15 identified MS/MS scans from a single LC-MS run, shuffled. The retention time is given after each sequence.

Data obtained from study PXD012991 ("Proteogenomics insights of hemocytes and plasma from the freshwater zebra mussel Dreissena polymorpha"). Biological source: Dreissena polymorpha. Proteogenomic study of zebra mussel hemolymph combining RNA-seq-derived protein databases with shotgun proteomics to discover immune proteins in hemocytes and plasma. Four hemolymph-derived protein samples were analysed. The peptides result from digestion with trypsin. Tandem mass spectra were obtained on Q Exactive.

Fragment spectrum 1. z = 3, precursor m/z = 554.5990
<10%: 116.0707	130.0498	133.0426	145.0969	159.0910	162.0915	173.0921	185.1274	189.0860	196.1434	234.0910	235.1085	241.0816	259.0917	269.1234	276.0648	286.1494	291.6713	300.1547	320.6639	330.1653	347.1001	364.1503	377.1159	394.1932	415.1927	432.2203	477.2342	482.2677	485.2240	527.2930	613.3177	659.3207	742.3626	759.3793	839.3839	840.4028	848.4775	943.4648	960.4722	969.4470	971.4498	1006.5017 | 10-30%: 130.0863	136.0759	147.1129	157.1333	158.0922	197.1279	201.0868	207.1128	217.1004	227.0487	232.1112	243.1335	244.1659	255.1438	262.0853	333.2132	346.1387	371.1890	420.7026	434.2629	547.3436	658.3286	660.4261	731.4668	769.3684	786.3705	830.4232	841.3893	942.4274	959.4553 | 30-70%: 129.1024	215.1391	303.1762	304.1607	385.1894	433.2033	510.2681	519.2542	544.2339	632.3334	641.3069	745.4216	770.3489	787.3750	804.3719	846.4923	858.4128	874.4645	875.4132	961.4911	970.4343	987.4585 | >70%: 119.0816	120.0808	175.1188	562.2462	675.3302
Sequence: QLREMEAELEEER - high
Identified fragments: 158.0922 = y1-NH3; 173.0921 = int(EA-CO); 175.1188 = y1; 201.0868 = int(EA); 215.1391 = int(EL-CO); 241.0816 = int(EE-H2O); 243.1335 = int(EL); 255.1438 = b4-H2O++; 259.0917 = int(EE); 286.1494 = y2-H2O; 304.1607 = y2; 320.6639 = b5-H2O++; 385.1894 = b6-H2O++; 394.1932 = b6++; 415.1927 = y3-H2O; 420.7026 = b7-H2O++; 433.2033 = y3; 485.2240 = b8-H2O++; 510.2681 = b4-NH3; 527.2930 = b4; 544.2339 = y4-H2O; 562.2462 = y4; 641.3069 = b5-NH3; 658.3286 = b5; 675.3302 = y5; 759.3793 = a6; 769.3684 = b6-H2O; 770.3489 = b6-NH3; 787.3750 = b6; 804.3719 = y6; 830.4232 = a7; 840.4028 = b7-H2O; 841.3893 = b7-NH3; 858.4128 = b7; 875.4132 = y7; 959.4553 = a8; 969.4470 = b8-H2O; 970.4343 = b8-NH3; 987.4585 = b8
Likely also present: TC[+57.0215]DALLTSVK [z=2] - 147.1129 = y1; 262.0853 = b2; 333.2132 = y3; 434.2629 = y4; 547.3436 = y5; 660.4261 = y6; 731.4668 = y7; 846.4923 = y8
RT: 45.4 min

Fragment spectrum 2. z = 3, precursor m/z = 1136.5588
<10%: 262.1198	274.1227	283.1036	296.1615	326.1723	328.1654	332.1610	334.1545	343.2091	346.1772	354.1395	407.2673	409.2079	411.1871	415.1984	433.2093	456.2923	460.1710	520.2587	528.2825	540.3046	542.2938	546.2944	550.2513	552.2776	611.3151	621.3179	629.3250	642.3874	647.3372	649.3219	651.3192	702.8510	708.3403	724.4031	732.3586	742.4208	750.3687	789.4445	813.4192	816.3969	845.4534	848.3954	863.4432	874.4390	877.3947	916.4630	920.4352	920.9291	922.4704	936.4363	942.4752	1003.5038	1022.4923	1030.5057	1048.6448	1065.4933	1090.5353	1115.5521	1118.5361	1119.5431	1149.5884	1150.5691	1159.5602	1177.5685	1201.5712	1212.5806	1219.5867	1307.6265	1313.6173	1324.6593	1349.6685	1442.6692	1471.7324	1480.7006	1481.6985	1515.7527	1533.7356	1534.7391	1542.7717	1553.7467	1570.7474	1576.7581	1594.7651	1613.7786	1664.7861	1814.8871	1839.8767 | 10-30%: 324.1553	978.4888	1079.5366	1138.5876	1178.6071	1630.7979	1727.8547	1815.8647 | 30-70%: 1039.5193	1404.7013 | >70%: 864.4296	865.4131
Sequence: SPFTLTINEDTFNISPPEPEVTLPSETFER - high
Identified fragments: 262.1198 = int(FN); 324.1553 = int(PPE); 326.1723 = int(PEV); 328.1654 = int(PFT-H2O); 332.1610 = b3; 346.1772 = int(PFT); 411.1871 = int(SPPE); 415.1984 = b4-H2O; 433.2093 = b4; 460.1710 = int(NEDT); 528.2825 = b5-H2O; 540.3046 = int(PEVTL); 546.2944 = b5; 550.2513 = int(PPEPE); 552.2776 = y4; 629.3250 = b6-H2O; 647.3372 = b6; 649.3219 = int(PPEPEV); 702.8510 = y12++; 742.4208 = b7-H2O; 864.4296 = y15++; 865.4131 = y7; 978.4888 = y8; 1003.5038 = b9; 1079.5366 = y9; 1118.5361 = b10; 1119.5431 = b10 isotope; 1178.6071 = y10; 1201.5712 = b11-H2O; 1219.5867 = b11; 1404.7013 = y12; 1480.7006 = b13; 1481.6985 = b13 isotope; 1533.7356 = y13; 1534.7391 = y13 isotope; 1576.7581 = b14-NH3; 1613.7786 = y14-NH3; 1630.7979 = y14; 1727.8547 = y15; 1814.8871 = y16
RT: 85.4 min

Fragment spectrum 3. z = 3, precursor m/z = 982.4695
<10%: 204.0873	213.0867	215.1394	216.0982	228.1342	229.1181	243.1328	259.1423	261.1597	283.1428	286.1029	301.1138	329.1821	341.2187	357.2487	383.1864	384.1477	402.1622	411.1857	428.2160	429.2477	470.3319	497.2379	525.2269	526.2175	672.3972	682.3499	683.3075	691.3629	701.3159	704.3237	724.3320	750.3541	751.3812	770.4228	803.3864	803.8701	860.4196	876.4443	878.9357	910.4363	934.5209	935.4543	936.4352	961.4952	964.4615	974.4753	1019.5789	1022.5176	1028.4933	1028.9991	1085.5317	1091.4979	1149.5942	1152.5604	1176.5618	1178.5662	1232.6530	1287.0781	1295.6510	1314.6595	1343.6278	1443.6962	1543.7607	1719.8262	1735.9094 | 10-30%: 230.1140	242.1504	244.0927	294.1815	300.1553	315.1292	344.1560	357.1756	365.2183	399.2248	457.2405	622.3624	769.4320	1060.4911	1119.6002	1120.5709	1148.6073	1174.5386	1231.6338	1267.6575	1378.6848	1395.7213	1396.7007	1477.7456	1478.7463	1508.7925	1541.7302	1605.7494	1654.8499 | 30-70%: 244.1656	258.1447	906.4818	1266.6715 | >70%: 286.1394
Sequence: DGLLQDAIDANTLYM[+15.9949]M[+15.9949]EIHFGSLAFK - high
Identified fragments: 258.1447 = a3; 286.1394 = b3; 294.1815 = y2; 300.1553 = int(DAI); 301.1138 = int(DAN); 315.1292 = int(QDA); 329.1821 = int(NTL); 357.1756 = int(LQD); 365.2183 = y3; 399.2248 = b4; 402.1622 = int(DANT); 428.2160 = int(LQDA); 622.3624 = y6; 769.4320 = y7; 803.3864 = y13++; 906.4818 = y8; 910.4363 = y15++; 1019.5789 = y9; 1028.4933 = y18-CH4SO++; 1060.4911 = y18++; 1148.6073 = y10; 1152.5604 = y20++; 1295.6510 = y11; 1378.6848 = y24-NH3++; 1605.7494 = y13
RT: 87.0 min

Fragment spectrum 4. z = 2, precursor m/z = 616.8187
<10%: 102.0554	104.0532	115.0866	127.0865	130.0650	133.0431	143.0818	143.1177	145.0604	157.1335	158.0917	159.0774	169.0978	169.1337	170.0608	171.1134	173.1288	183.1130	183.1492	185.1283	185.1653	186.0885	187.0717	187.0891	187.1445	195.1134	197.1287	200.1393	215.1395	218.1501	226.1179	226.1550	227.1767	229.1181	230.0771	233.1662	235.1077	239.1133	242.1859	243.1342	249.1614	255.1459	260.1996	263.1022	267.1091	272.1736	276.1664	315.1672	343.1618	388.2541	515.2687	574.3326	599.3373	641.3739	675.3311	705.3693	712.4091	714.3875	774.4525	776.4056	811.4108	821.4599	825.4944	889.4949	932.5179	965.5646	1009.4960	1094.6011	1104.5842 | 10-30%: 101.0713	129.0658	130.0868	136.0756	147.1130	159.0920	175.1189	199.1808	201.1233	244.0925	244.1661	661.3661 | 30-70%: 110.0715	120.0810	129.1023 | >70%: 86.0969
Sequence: GAGDGTISWGLAK - high
Identified fragments: 86.0969 = imm. L/I; 101.0713 = a2; 129.0658 = b2; 129.1023 = y1-H2O; 130.0868 = y1-NH3; 147.1130 = y1; 158.0917 = a3; 159.0920 = imm. W; 186.0885 = b3; 200.1393 = y2-H2O; 201.1233 = y2-NH3; 218.1501 = y2; 230.0771 = int(GDG); 244.0925 = int(AGD); 388.2541 = y4; 515.2687 = y10-H2O++; 574.3326 = y5; 661.3661 = y6; 774.4525 = y7; 932.5179 = y9; 1104.5842 = y11
RT: 58.4 min

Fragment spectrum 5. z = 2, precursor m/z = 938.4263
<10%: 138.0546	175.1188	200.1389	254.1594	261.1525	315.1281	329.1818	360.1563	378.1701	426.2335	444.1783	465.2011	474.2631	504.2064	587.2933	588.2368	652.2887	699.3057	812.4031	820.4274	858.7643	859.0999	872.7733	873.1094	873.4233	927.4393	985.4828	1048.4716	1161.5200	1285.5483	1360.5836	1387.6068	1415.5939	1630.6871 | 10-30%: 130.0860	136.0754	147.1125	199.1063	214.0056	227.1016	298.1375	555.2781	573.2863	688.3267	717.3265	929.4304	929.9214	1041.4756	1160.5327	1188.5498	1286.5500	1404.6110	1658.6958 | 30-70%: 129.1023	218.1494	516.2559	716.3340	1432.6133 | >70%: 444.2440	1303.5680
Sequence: RPFDAEPNNFDEPEAK - high
Identified fragments: 129.1023 = y1-H2O; 130.0860 = y1-NH3; 147.1125 = y1; 199.1063 = int(EP-CO); 200.1389 = y2-H2O; 218.1494 = y2; 227.1016 = int(EP); 254.1594 = b2; 298.1375 = int(AEP); 329.1818 = y3-H2O; 360.1563 = int(PFD); 426.2335 = y4-H2O; 444.2440 = y4; 516.2559 = b4; 555.2781 = y5-H2O; 573.2863 = y5; 587.2933 = b5; 588.2368 = int(PNNFD); 652.2887 = b11++; 699.3057 = b6-NH3; 716.3340 = b6; 927.4393 = b8; 929.4304 = p-H2O++; 929.9214 = p-NH3++; 1041.4756 = b9; 1160.5327 = y10; 1188.5498 = b10; 1285.5483 = b11-H2O; 1286.5500 = b11-NH3; 1303.5680 = b11; 1404.6110 = a12; 1415.5939 = b12-NH3; 1432.6133 = b12; 1658.6958 = b14
RT: 41.8 min

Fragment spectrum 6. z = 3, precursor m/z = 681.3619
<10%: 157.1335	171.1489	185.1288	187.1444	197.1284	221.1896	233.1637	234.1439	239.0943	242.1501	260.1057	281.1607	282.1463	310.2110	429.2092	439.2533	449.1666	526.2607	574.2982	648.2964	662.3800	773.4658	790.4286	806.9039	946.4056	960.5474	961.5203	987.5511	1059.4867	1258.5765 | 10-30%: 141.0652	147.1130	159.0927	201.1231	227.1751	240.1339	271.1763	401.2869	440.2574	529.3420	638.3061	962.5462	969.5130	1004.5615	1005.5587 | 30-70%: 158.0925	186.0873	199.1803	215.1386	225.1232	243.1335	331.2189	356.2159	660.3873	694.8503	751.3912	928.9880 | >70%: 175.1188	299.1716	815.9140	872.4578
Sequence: NALIELLAQLMEEQDRR - high
Identified fragments: 157.1335 = int(AL-CO); 158.0925 = a2; 175.1188 = y1; 185.1288 = int(AL); 186.0873 = b2; 199.1803 = int(LI-CO); 215.1386 = int(IE-CO); 225.1232 = int(IE-H2O); 227.1751 = int(LI); 242.1501 = int(QL); 243.1335 = int(IE); 271.1763 = a3; 281.1607 = b3-H2O; 282.1463 = b3-NH3; 299.1716 = b3; 331.2189 = y2; 356.2159 = int(LIE); 574.2982 = y4; 638.3061 = y10++; 694.8503 = y11++; 751.3912 = y12++; 806.9039 = y13-H2O++; 815.9140 = y13++; 872.4578 = y14++; 928.9880 = y15++; 946.4056 = y7-NH3; 1059.4867 = y8-NH3; 1258.5765 = y10-NH3
RT: 88.1 min

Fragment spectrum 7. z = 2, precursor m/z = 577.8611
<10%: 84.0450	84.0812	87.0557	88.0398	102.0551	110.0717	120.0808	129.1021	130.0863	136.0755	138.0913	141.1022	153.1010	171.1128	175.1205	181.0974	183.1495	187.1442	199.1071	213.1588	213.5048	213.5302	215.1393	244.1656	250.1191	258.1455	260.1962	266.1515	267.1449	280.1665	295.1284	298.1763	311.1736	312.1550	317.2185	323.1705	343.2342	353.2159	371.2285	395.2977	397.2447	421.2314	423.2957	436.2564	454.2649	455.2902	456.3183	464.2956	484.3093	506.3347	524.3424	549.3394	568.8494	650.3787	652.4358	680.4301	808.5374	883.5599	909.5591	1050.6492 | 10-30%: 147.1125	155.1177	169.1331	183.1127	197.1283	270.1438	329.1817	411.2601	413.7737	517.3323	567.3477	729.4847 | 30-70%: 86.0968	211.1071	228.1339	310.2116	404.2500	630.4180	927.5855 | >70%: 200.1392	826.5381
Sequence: NLTPVLISGIK - high
Identified fragments: 84.0812 = imm. K-NH3; 86.0968 = imm. L/I; 87.0557 = a1; 129.1021 = y1-H2O; 130.0863 = y1-NH3; 147.1125 = y1; 169.1331 = int(PV-CO); 171.1128 = int(GI); 181.0974 = int(TP-H2O); 187.1442 = int(LT-CO); 197.1283 = int(PV); 199.1071 = int(TP); 200.1392 = a2; 211.1071 = b2-NH3; 213.1588 = int(VL); 215.1393 = int(LT); 228.1339 = b2; 258.1455 = int(ISG); 260.1962 = y2; 280.1665 = int(TPV-H2O); 298.1763 = int(TPV); 310.2116 = int(PVL); 311.1736 = b3-H2O; 312.1550 = b3-NH3; 317.2185 = y3; 329.1817 = b3; 371.2285 = int(LISG); 404.2500 = y4; 411.2601 = int(LTPV); 413.7737 = y8++; 423.2957 = int(PVLI); 455.2902 = y9-H2O++; 464.2956 = y9++; 517.3323 = y5; 567.3477 = int(PVLISG); 568.8494 = p-H2O++; 630.4180 = y6; 729.4847 = y7; 826.5381 = y8; 927.5855 = y9
RT: 67.2 min

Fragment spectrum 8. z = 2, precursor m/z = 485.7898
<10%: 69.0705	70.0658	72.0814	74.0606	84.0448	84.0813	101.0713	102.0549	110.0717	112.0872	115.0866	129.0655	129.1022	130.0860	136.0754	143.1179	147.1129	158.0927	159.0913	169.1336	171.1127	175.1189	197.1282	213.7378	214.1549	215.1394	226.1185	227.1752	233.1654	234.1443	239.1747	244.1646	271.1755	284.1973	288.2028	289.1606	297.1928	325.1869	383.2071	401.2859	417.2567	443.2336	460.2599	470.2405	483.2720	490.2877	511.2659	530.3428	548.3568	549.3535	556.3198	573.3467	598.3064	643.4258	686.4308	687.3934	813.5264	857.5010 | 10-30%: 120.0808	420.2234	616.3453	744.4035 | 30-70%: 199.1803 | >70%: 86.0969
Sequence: IIGAPVWSK - high
Identified fragments: 70.0658 = imm. P; 72.0814 = imm. V; 84.0813 = imm. K-NH3; 86.0969 = imm. L/I; 101.0713 = int(GA-CO); 129.0655 = int(GA); 129.1022 = y1-H2O; 130.0860 = y1-NH3; 143.1179 = int(IG-CO); 147.1129 = y1; 159.0913 = imm. W; 169.1336 = int(PV-CO); 171.1127 = int(IG); 197.1282 = int(PV); 199.1803 = a2; 226.1185 = int(GAP); 227.1752 = b2; 234.1443 = y2; 284.1973 = b3; 325.1869 = int(GAPV); 383.2071 = int(PVW); 420.2234 = y3; 470.2405 = int(PVWS); 616.3453 = y5; 744.4035 = y7
RT: 54.0 min

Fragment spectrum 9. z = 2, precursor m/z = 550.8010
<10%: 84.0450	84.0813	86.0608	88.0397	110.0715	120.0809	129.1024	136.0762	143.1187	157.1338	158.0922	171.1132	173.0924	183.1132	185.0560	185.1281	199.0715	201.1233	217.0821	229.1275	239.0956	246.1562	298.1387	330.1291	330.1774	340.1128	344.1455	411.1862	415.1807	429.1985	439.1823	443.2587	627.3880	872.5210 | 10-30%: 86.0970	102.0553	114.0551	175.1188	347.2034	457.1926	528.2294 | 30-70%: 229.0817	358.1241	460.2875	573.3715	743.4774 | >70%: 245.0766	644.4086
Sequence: [+42.0106]-ADEVAILTAR - high
Identified fragments: 84.0450 = imm. E-H2O; 86.0608 = a1; 86.0970 = imm. L/I; 88.0397 = imm. D; 102.0553 = imm. E; 114.0551 = b1; 143.1187 = int(VA-CO); 157.1338 = int(AI-CO); 158.0922 = y1-NH3; 171.1132 = int(VA); 173.0924 = int(TA); 175.1188 = y1; 185.1281 = int(AI); 217.0821 = int(DE-CO); 229.0817 = b2; 229.1275 = y2-NH3; 245.0766 = int(DE); 246.1562 = y2; 330.1291 = a3; 330.1774 = y3-NH3; 340.1128 = b3-H2O; 344.1455 = int(DEV); 347.2034 = y3; 358.1241 = b3; 415.1807 = int(DEVA); 429.1985 = a4; 439.1823 = b4-H2O; 443.2587 = y4-NH3; 457.1926 = b4; 460.2875 = y4; 528.2294 = b5; 573.3715 = y5; 627.3880 = y6-NH3; 644.4086 = y6; 743.4774 = y7; 872.5210 = y8
RT: 77.8 min

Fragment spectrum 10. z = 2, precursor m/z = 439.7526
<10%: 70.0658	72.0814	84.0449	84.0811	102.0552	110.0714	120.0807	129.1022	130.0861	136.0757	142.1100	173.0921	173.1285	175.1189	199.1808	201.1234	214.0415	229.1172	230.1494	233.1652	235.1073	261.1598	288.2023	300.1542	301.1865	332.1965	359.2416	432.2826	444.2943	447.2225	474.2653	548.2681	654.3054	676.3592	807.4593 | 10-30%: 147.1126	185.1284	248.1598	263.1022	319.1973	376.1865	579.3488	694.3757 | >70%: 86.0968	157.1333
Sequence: ALDFIATK - high
Identified fragments: 84.0811 = imm. K-NH3; 86.0968 = imm. L/I; 120.0807 = imm. F; 129.1022 = y1-H2O; 130.0861 = y1-NH3; 147.1126 = y1; 157.1333 = a2; 173.0921 = int(AT); 185.1284 = b2; 201.1234 = int(LD-CO); 229.1172 = int(LD); 230.1494 = y2-H2O; 233.1652 = int(FI-CO); 235.1073 = int(DF-CO); 248.1598 = y2; 261.1598 = int(FI); 263.1022 = int(DF); 300.1542 = b3; 301.1865 = y3-H2O; 319.1973 = y3; 332.1965 = int(FIA); 376.1865 = int(LDF); 432.2826 = y4; 447.2225 = b4; 579.3488 = y5; 676.3592 = y6-H2O; 694.3757 = y6; 807.4593 = y7
RT: 52.7 min

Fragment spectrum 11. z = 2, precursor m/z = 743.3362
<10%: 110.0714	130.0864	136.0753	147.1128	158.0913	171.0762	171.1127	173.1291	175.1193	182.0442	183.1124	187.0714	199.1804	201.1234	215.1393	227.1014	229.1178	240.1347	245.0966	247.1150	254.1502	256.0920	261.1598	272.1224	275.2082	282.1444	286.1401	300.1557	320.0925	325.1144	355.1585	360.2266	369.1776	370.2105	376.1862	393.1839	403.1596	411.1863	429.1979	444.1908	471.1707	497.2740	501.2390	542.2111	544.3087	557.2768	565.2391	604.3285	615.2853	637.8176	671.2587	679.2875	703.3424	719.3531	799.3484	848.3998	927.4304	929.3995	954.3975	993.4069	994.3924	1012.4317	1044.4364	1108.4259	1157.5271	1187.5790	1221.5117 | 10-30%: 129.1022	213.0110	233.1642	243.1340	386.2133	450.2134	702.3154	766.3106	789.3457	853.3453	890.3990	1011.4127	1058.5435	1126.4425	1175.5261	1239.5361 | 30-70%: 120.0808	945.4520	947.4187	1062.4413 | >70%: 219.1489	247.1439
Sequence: VFLDGTSSNDGAM[+15.9949]R - high
Identified fragments: 120.0808 = imm. F; 158.0913 = y1-NH3; 175.1193 = y1; 201.1234 = int(LD-CO); 219.1489 = a2; 229.1178 = int(LD); 233.1642 = int(FL-CO); 247.1439 = b2; 261.1598 = int(FL); 286.1401 = int(LDG); 360.2266 = b3; 376.1862 = int(FLD); 386.2133 = y4-CH4SO; 393.1839 = y3; 450.2134 = y4; 501.2390 = y5-CH4SO; 565.2391 = y5; 615.2853 = y6-CH4SO; 679.2875 = y6; 702.3154 = y7-CH4SO; 766.3106 = y7; 789.3457 = y8-CH4SO; 853.3453 = y8; 890.3990 = y9-CH4SO; 947.4187 = y10-CH4SO; 954.3975 = y9; 993.4069 = y10-H2O; 994.3924 = y10-NH3; 1011.4127 = y10; 1062.4413 = y11-CH4SO; 1108.4259 = y11-H2O; 1126.4425 = y11; 1175.5261 = y12-CH4SO; 1221.5117 = y12-H2O; 1239.5361 = y12
Likely also present: EGLELPEDEAEKK [z=2] - 147.1128 = y1; 187.0714 = b2; 275.2082 = y2; 300.1557 = b3; 429.1979 = b4; 604.3285 = y5; 719.3531 = y6; 848.3998 = y7; 945.4520 = y8; 1187.5790 = y10
RT: 39.5 min

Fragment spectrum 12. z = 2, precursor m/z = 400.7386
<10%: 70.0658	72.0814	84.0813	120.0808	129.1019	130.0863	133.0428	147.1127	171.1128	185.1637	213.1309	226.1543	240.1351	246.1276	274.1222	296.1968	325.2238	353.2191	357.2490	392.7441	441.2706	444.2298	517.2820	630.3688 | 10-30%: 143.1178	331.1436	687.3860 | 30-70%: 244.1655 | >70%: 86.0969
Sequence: LGLC[+57.0215]LPK - high
Identified fragments: 70.0658 = imm. P; 84.0813 = imm. K-NH3; 86.0969 = imm. L/I; 129.1019 = y1-H2O; 130.0863 = y1-NH3; 133.0428 = imm. C(cam); 143.1178 = a2; 147.1127 = y1; 171.1128 = b2; 226.1543 = y2-H2O; 244.1655 = y2; 246.1276 = int(LC[+57.0215]-CO); 274.1222 = int(LC[+57.0215]); 331.1436 = int(GLC[+57.0215]); 357.2490 = y3; 444.2298 = b4; 517.2820 = y4; 630.3688 = y5; 687.3860 = y6
RT: 53.8 min

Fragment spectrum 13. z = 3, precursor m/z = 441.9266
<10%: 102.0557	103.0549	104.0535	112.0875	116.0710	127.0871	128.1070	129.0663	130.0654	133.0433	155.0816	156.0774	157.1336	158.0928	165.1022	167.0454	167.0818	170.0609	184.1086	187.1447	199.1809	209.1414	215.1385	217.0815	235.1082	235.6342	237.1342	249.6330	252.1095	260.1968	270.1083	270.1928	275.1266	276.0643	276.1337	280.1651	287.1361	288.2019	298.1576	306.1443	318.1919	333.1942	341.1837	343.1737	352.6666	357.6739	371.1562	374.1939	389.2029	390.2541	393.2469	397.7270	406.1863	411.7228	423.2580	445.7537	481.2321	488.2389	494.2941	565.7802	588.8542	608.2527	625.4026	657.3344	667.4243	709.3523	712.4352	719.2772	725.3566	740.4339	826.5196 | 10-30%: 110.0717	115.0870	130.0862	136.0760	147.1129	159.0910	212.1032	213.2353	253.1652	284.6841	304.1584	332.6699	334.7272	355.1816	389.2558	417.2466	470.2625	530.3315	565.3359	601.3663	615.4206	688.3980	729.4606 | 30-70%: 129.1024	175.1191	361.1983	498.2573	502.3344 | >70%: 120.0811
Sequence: FGRHPNIITLR - high
Identified fragments: 110.0717 = imm. H; 112.0875 = imm. R-NH3; 120.0811 = imm. F; 158.0928 = y1-NH3; 175.1191 = y1; 184.1086 = int(PN-CO); 187.1447 = int(IT-CO); 212.1032 = int(PN); 215.1385 = int(IT); 249.6330 = b4++; 270.1928 = y2-H2O; 288.2019 = y2; 298.1576 = b5++; 355.1816 = b6++; 361.1983 = b3; 389.2558 = y3; 411.7228 = b7++; 470.2625 = a4; 481.2321 = b4-NH3; 498.2573 = b4; 502.3344 = y4; 588.8542 = y10++; 615.4206 = y5; 709.3523 = b6; 712.4352 = y6-NH3; 729.4606 = y6; 826.5196 = y7
RT: 35.8 min

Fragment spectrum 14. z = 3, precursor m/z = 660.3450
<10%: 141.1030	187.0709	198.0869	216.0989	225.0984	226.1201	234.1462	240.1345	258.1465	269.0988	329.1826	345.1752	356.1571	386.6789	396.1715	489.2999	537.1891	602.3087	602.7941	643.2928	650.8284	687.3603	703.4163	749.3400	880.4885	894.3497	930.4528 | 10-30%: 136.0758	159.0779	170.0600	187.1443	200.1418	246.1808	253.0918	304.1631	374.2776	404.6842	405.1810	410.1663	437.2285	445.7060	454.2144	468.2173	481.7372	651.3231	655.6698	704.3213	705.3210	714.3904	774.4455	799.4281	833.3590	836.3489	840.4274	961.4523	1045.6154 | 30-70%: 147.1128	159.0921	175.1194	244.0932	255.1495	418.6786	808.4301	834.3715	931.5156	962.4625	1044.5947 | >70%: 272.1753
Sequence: WIHDM[+15.9949]HVIANEKDKVK - high
Identified fragments: 147.1128 = y1; 159.0921 = imm. W; 246.1808 = y2; 272.1753 = a2; 374.2776 = y3; 418.6786 = b6++; 437.2285 = b3; 468.2173 = b7++; 489.2999 = y4; 537.1891 = int(HDM[+15.9949]H); 714.3904 = y12++; 808.4301 = y14-CH4SO++; 836.3489 = b6; 840.4274 = y14++; 931.5156 = y8; 1044.5947 = y9
RT: 24.0 min

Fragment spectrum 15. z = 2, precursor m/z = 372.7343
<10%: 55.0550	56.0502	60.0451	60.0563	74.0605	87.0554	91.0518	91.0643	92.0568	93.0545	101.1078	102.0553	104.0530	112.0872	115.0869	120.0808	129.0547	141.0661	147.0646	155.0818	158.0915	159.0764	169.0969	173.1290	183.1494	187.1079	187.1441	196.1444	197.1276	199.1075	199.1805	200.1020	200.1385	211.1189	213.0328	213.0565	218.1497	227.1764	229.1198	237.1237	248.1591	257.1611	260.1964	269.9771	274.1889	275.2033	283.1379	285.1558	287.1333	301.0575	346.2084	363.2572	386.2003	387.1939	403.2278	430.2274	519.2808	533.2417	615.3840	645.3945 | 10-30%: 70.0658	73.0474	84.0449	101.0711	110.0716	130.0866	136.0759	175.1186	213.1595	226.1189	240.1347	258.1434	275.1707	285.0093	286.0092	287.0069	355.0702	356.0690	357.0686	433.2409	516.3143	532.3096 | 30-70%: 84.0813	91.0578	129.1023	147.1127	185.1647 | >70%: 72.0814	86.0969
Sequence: VLVSAQK - high
Identified fragments: 60.0451 = imm. S; 72.0814 = imm. V; 84.0449 = imm. Q-NH3; 84.0813 = imm. K-NH3; 86.0969 = imm. L/I; 101.0711 = imm. Q; 101.1078 = imm. K; 129.1023 = y1-H2O; 130.0866 = y1-NH3; 147.1127 = y1; 185.1647 = a2; 213.1595 = b2; 257.1611 = y2-H2O; 258.1434 = y2-NH3; 275.1707 = y2; 287.1333 = int(SAQ); 346.2084 = y3; 386.2003 = int(VSAQ); 433.2409 = y4; 532.3096 = y5; 645.3945 = y6
RT: 19.7 min